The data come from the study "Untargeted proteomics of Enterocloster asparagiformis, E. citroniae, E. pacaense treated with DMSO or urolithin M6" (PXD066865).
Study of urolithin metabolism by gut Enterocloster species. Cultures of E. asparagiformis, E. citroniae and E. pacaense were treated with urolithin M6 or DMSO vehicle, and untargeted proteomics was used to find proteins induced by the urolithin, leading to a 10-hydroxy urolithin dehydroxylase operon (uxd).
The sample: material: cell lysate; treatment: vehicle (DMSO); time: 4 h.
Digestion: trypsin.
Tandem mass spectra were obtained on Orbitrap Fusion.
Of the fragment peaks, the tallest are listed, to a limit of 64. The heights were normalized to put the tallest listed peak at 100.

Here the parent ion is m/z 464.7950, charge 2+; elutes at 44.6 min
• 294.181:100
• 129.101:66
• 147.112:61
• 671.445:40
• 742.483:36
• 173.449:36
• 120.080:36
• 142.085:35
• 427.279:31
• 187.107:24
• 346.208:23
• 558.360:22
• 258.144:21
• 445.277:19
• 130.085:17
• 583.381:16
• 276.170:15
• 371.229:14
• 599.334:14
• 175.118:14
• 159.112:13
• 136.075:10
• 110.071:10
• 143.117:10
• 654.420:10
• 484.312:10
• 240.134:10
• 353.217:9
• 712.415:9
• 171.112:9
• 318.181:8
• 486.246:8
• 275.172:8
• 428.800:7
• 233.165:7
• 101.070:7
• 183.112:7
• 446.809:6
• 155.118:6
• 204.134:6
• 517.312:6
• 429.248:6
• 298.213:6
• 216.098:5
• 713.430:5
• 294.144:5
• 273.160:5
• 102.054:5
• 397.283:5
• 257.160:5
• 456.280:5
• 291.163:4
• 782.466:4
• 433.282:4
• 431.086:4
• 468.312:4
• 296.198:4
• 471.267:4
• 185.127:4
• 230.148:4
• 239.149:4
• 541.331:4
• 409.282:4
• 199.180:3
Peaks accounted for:
147.112 y1 +K
275.172 y2 +Q
346.208 y3 +A
445.277 y4 +V
558.360 y5 +L
671.445 y6 +L
742.483 y7 +A
258.144 b2 +K[Carboxymethyl]A
371.229 b3 +L
484.312 b4 +L
583.381 b5 +V
654.420 b6 +A
129.101 y1-H2O
130.085 y1-NH3
257.160 y2-H2O
541.331 y5-NH3
240.134 b2-H2O
353.217 b3-H2O
159.112 a1
230.148 a2
456.280 parent-NH3++
298.213 ALL internal
397.283 ALLV internal
101.070 imm Q
Assignment: K[Carboxymethyl]ALLVAQK (75%)
Neutral mass: 927.575 Da